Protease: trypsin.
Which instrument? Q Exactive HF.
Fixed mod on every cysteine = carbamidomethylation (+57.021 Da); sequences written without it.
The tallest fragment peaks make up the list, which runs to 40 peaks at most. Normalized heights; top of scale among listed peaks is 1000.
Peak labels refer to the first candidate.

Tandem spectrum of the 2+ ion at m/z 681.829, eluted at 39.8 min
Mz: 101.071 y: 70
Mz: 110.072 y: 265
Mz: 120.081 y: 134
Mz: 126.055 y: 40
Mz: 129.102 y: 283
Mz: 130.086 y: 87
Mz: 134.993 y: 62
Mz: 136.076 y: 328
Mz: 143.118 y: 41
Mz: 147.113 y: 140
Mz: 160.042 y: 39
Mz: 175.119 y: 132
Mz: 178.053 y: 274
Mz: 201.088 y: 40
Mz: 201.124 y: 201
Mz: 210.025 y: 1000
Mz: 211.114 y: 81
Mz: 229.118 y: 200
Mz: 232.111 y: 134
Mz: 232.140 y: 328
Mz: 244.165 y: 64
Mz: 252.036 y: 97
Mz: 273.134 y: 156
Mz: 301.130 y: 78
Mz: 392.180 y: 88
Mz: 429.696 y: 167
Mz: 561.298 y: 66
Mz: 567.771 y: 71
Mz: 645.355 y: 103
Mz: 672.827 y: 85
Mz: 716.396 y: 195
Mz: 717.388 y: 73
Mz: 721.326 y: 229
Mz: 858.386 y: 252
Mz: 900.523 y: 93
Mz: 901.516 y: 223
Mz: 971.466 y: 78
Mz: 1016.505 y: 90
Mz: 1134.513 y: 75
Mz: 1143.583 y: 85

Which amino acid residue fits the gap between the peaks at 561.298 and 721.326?
The observed gap, 160.028, agrees with the residue mass of cysteine (C) with carbamidomethylation, 160.031.

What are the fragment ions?
175.12: y1; 232.14: y2; 561.30: y5; 721.33: y6; 858.39: y7; 429.70: y7(2+); 971.47: y8; 567.77: y9(2+); 229.12: b2; 392.18: b3; 201.12: a2; 672.83: prec-H2O(2+); 110.07: imm(H); 136.08: imm(Y)

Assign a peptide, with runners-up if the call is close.
EVYLHCITDGR [firm, 99%]

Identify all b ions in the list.
b2 and b3.

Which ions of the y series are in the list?
y1, y2, y5, y6, y7, y8 and y9.

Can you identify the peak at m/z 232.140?
m/z 232.140 is identified as y2, representing the last 2 residues (GR), charge 1+.

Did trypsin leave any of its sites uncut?
The peptide contains none.